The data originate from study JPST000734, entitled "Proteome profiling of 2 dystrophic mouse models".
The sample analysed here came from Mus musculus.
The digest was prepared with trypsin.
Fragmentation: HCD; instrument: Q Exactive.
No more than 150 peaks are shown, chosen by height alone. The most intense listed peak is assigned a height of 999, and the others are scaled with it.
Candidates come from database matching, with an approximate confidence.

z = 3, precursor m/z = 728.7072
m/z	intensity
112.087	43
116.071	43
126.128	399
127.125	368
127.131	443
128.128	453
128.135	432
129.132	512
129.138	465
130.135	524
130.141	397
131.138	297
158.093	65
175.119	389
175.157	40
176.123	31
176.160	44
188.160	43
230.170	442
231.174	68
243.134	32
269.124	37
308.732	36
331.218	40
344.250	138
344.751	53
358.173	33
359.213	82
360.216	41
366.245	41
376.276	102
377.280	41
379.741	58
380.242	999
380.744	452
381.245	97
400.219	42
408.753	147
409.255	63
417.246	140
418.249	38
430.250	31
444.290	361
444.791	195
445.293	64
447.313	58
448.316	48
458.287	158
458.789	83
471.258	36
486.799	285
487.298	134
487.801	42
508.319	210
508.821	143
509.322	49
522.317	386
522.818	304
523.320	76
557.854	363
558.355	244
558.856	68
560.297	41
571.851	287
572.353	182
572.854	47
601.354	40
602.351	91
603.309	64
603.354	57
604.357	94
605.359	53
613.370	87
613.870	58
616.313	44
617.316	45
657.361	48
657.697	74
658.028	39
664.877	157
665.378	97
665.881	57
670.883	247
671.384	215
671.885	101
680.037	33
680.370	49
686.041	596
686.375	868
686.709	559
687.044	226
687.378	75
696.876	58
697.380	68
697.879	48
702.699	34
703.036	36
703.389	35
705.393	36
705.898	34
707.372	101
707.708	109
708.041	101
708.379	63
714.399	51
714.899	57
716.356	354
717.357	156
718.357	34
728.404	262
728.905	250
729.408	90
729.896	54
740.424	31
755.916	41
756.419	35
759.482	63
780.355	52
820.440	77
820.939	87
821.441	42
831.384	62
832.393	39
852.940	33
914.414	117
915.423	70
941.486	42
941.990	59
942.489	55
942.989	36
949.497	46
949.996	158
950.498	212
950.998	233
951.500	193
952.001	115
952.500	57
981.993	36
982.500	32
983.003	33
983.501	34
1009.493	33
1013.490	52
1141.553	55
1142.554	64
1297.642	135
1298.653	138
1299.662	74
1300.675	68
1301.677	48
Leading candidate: [TMT6plex]-GK[TMT6plex]DGVGAVM[Oxidation]DSM[Oxidation]ELER (99%)
Mods: a TMT 6/10/11-plex tag on the N-terminus, a TMT 6/10/11-plex tag on K2, oxidation on M9 and oxidation on M12; Theoretical neutral mass: 2183.0968 Da; Precursor error: +1.4 ppm; Matched intensity: 50%; Backbone bonds with an ion: 9 of 15; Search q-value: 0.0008; Residues whose order the peaks leave open: G1-D3, M9-D10, S11-E13, L14-E15
Explained peaks:
  112.087 imm R-NH3
  126.128 reporter
  127.125 reporter
  127.131 reporter
  128.128 reporter
  128.135 reporter
  129.132 reporter
  129.138 reporter
  130.135 reporter
  130.141 reporter
  131.138 reporter
  158.093 y1-NH3
  175.119 y1
  176.123 y1 M+1
  230.170 whole tag
  231.174 whole tag M+1
  380.242 b3²⁺
  380.744 b3²⁺ M+1
  381.245 b3²⁺ M+2
  400.219 y3-NH3
  408.753 b4²⁺
  409.255 b4²⁺ M+1
  417.246 y3
  418.249 y3 M+1
  458.287 b5²⁺
  458.789 b5²⁺ M+1
  486.799 b6²⁺
  487.298 b6²⁺ M+1
  487.801 b6²⁺ M+2
  522.317 b7²⁺
  522.818 b7²⁺ M+1
  523.320 b7²⁺ M+2
  571.851 b8²⁺
  572.353 b8²⁺ M+1
  572.854 b8²⁺ M+2
  707.372 parent-CH4SO³⁺
  707.708 parent-CH4SO³⁺ M+1
  708.041 parent-CH4SO³⁺ M+2
  708.379 parent-CH4SO³⁺ M+3
  716.356 y6-CH4SO
  717.357 y6-CH4SO M+1
  718.357 y6-CH4SO M+2
  759.482 b3
  780.355 y6
  831.384 y7-CH4SO
  832.393 y7-CH4SO M+1